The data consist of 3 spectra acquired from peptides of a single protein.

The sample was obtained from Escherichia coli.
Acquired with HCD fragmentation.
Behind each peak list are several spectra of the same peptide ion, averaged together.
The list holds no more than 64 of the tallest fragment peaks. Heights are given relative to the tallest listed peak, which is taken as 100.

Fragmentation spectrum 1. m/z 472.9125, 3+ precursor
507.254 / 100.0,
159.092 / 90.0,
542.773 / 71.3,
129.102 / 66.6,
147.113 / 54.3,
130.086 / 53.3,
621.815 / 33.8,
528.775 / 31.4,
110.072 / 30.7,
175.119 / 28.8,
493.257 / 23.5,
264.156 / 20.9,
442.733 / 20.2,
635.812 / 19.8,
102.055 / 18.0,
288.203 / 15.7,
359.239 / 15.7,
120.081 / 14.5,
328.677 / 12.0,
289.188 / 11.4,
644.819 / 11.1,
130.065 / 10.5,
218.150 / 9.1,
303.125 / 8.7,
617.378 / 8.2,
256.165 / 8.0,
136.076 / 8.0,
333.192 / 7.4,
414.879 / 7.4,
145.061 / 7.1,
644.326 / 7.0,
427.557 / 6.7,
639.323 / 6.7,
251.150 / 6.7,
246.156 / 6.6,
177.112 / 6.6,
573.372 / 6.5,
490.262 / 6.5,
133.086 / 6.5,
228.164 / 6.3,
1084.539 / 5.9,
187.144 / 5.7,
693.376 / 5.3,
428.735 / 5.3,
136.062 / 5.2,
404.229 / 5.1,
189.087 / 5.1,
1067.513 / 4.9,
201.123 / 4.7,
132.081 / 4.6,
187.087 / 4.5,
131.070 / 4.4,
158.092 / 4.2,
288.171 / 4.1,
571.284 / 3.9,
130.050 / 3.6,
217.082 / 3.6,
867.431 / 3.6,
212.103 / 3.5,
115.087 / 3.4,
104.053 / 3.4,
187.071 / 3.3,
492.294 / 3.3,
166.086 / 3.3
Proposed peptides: {"VRRDEVEEAWK": "high"}
Fragment annotation:
immonium E 102.055
b2-NH3(2+) 120.081
y1-H2O 129.102
y1-NH3 130.086
y1 147.113
immonium W 159.092
b4(2+) 264.156
b5(2+) 328.677
y2 333.192
y3 404.229
b7(2+) 442.733
b8(2+) 507.254
b9(2+) 542.773
b10(2+) 635.812
b5-NH3 639.323
b7-NH3 867.431
b9-NH3 1067.513
b9 1084.539

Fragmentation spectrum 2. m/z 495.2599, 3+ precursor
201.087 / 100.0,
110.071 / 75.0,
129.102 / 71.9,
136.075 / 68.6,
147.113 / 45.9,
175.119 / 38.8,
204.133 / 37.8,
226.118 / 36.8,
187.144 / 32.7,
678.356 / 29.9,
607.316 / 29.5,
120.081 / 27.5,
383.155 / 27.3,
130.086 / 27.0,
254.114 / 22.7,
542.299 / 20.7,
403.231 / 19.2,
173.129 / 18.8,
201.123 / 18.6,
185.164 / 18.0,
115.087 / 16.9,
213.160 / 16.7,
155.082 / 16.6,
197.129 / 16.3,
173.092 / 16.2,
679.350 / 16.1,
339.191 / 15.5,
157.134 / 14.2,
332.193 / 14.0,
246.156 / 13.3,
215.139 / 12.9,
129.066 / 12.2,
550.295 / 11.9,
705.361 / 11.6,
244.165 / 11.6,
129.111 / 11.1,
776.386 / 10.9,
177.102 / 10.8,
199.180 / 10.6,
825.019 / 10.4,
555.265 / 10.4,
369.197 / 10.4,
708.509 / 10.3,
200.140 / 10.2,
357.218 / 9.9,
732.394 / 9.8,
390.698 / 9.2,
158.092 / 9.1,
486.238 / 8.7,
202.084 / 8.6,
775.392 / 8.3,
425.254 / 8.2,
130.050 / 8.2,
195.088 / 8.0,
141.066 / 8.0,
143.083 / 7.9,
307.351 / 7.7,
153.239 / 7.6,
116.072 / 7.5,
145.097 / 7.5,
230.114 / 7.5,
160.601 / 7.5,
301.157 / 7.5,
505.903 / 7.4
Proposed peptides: {"TVRGQYTAGFAQGK": "high"}
Fragment annotation:
immonium F 120.081
y1-H2O 129.102
immonium R 129.111
y1-NH3 130.086
immonium Y 136.075
y1 147.113
a2 173.129
b2 201.123
y2 204.133
TAG internal 230.114
y3 332.193
b3 357.218
y4 403.231
b5 542.299
y5 550.295
y11-H2O(2+) 555.265
y6 607.316
y7 678.356
y7 13C 679.350
b6 705.361

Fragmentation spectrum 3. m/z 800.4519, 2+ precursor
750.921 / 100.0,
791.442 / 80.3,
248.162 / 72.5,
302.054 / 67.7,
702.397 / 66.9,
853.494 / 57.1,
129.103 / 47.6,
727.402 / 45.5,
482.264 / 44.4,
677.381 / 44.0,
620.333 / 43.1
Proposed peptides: {"VPGLDHKHNLQITK": "high"}
Fragment annotation:
y1-H2O 129.103
y2 248.162
b5 482.264
b11(2+) 620.333
y12(2+) 702.397
b13(2+) 727.402
y13(2+) 750.921
y7 853.494

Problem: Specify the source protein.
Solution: Glucose-6-phosphate 1-dehydrogenase (zwf, P0AC53).

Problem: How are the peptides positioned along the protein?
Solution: TVRGQYTAGFAQGK (283-296), VPGLDHKHNLQITK (390-403), VRRDEVEEAWK (437-447).

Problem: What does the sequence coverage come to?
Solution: 39 of 491 residues (8%).